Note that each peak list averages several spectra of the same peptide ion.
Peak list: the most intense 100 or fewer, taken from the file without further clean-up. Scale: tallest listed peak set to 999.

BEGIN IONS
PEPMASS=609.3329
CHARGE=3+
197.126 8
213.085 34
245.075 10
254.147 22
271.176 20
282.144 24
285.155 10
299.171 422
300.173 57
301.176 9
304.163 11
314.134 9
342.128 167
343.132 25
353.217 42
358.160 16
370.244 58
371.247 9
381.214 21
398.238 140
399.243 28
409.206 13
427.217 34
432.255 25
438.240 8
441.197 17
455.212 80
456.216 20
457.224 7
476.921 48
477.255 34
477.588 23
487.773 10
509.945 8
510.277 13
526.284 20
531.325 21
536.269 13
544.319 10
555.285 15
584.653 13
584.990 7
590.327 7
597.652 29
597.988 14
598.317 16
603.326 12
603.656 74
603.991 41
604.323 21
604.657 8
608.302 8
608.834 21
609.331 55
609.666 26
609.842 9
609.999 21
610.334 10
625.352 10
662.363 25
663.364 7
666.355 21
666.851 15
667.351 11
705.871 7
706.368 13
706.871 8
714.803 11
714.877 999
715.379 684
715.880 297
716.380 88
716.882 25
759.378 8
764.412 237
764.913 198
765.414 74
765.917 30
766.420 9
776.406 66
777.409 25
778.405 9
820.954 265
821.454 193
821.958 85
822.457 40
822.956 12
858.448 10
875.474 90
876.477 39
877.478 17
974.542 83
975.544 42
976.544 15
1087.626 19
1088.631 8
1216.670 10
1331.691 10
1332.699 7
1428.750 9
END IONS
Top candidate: GQLVPDEIVVNMVKER
Est. probability: 99%
Could also be: n/a
PTMs: none | Molecular formula: C79H136N22O25S | Intensity explained: 92% | Species: Zea mays | Order not shown by the fragments: E15-R16
Fragment assignments: y12++ (714.877), y12++ isotope (715.379), b3 (299.171), y12++ 2nd isotope (715.880), y14++ (820.954), y13++ (764.412), y13++ isotope (764.913), y14++ isotope (821.454), PDE internal (342.128), b4 (398.238), y7 (875.474), y12++ 3rd isotope (716.380), y14++ 2nd isotope (821.958), y8 (974.542), PDEI internal (455.212), y13++ 2nd isotope (765.414), parent-NH3+++ (603.656), y6 (776.406), a4 (370.244), b3 isotope (300.173), parent+++ (609.331), y8 isotope (975.544), parent-NH3+++ isotope (603.991), y14++ 3rd isotope (822.457), y7 isotope (876.477), PD internal (213.085), y13++ 3rd isotope (765.917), b4 isotope (399.243), parent+++ isotope (609.666), y6 isotope (777.409), y5 (662.363), PDE internal isotope (343.132), y3 (432.255), b3-NH3 (282.144), y11++ (666.355), parent-NH3+++ 2nd isotope (604.323), y4 (531.325), parent+++ 2nd isotope (609.999), b4-NH3 (381.214), PDEI internal isotope (456.216), a3 (271.176), y9 (1087.626), VPDE internal (441.197), y7 2nd isotope (877.478), DEI internal (358.160), y8 2nd isotope (976.544), y11++ isotope (666.851), y13+++ isotope (510.277), y12-NH3++ (706.368), parent-H2O+++ (603.326), y11++ 2nd isotope (667.351), y2 (304.163), parent+++ 3rd isotope (610.334), y10 (1216.670), y11 (1331.691), y7-NH3 (858.448), y9++ (544.319), y8++ (487.773), DE internal (245.075), y12 (1428.750), b3 2nd isotope (301.176), y6 2nd isotope (778.405), a4 isotope (371.247), y13+++ (509.945), VP internal (197.126), parent-NH3+++ 3rd isotope (604.657), y12-NH3++ isotope (706.871), y6-NH3 (759.378), y9 isotope (1088.631), y7++ (438.240), y5 isotope (663.364), y12-H2O++ (705.871), DEIV internal (457.224), y15+++ (590.327), y11 isotope (1332.699)

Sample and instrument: Material from Zea mays was analysed. Fragmentation was carried out by CID.